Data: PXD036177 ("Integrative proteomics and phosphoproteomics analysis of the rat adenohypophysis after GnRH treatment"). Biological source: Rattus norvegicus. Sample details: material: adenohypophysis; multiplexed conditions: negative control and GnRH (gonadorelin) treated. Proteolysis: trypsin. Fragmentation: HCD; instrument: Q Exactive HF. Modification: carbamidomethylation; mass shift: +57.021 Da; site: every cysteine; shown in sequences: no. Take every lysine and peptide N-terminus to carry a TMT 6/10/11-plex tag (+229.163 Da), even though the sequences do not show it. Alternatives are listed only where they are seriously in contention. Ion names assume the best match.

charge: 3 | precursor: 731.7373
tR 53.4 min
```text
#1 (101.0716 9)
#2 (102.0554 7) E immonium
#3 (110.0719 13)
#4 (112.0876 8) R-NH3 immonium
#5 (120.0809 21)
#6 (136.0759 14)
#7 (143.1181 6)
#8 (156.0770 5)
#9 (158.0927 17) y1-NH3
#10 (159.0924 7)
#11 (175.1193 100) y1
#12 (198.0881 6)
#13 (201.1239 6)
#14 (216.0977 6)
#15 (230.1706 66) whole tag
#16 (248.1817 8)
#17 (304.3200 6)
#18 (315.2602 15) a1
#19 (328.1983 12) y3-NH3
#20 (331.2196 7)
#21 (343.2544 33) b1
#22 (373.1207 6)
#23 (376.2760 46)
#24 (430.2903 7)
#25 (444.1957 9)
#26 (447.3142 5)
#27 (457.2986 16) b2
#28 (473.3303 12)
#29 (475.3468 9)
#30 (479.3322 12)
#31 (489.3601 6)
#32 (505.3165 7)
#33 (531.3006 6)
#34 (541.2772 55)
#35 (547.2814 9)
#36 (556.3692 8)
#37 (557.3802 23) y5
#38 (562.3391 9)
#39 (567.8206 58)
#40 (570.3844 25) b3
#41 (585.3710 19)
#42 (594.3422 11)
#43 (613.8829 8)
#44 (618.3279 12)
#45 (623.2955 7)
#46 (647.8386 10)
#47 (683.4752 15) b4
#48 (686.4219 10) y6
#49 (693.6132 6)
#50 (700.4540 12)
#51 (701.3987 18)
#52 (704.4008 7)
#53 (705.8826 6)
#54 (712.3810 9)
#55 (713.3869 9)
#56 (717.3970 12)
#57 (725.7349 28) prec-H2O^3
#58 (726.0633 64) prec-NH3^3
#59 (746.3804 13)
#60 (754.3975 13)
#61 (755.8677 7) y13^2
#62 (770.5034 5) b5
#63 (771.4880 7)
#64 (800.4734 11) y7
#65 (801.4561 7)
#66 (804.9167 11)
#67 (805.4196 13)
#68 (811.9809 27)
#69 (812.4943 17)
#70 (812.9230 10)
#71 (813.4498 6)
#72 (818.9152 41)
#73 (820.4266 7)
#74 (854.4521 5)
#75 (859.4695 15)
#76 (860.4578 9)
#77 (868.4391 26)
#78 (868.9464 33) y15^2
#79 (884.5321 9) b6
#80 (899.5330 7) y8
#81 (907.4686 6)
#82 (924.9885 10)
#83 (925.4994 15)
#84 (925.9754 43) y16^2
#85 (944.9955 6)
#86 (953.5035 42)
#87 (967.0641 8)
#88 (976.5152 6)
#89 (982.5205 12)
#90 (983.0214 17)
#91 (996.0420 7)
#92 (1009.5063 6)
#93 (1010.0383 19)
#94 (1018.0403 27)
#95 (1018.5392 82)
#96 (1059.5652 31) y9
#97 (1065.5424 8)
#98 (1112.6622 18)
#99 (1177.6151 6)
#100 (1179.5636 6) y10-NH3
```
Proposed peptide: LNIISNLDCVNEVIGIR plus a sodium ion in place of a proton (+21.982 Da), site not determined (confidence 0.90)